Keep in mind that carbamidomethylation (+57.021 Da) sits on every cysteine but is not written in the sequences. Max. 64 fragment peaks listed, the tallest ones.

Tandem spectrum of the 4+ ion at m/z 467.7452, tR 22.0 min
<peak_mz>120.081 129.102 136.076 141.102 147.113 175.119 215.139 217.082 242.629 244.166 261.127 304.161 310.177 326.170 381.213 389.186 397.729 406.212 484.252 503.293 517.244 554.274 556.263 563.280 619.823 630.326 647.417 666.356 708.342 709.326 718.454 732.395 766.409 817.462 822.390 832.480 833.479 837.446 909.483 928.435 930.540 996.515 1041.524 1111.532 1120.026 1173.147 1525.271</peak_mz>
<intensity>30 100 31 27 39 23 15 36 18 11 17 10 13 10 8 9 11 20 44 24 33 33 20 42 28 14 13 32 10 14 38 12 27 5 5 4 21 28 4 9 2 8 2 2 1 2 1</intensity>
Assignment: LM[Oxidation]QQLLESDKYAERK, probability 0.99
Molecular formula: C80H134N22O27S
Calculated monoisotopic mass: 1866.9509 Da
Mass error: +0.4 ppm
Explained intensity: 47%
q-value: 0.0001
Protein match: Stalled ribosome sensor GCN1 (GCN1, Q92616)
Protein's organism: Homo sapiens
Order not shown by the fragments: L1-M2, A12-R14
Fragment matches: y1 (147.113), y4 (503.293), y5 (666.356), y6++ (397.729), y7 (909.483), y8 (996.515), y9++ (563.280), y10++ (619.823), b2 (261.127), b3 (389.186), b4 (517.244), b5 (630.326), y1-H2O (129.102), y9-H2O++ (554.274), immonium Y (136.076)

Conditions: Material from Homo sapiens was analysed. Cleaved with trypsin. Fragment ions were generated by HCD.